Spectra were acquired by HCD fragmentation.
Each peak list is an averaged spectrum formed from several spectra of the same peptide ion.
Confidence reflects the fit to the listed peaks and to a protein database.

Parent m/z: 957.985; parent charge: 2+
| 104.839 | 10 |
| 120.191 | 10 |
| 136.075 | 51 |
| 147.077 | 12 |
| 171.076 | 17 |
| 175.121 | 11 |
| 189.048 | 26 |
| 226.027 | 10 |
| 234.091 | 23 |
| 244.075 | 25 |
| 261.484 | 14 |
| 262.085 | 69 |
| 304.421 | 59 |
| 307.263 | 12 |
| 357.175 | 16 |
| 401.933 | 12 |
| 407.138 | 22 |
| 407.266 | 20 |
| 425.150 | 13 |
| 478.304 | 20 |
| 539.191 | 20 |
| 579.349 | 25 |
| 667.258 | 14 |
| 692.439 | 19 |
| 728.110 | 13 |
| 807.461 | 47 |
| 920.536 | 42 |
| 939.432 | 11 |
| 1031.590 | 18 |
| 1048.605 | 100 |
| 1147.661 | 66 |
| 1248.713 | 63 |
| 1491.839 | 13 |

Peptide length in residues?
Length: 16 residues.

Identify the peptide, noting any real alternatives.
C[Carbamidomethyl]TYNQTVQLDITAFLK - very high, 99%

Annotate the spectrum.
1048.605 y9+ | 262.085 b2+ | 1147.661 y10+ | 1248.713 y11+ | 136.075 imm Y | 807.461 y7+ | 920.536 y8+ | 579.349 y5+ | 244.075 b2-H2O+ | 234.091 a2+ | 407.138 b3-H2O+ | 539.191 b4+ | 478.304 y4+ | 407.266 y3+ | 692.439 y6+ | 1031.590 y9-NH3+ | 357.175 internal QLD | 667.258 b5+ | 425.150 b3+

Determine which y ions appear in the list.
y3, y4, y5, y6, y7, y8, y9, y10 and y11.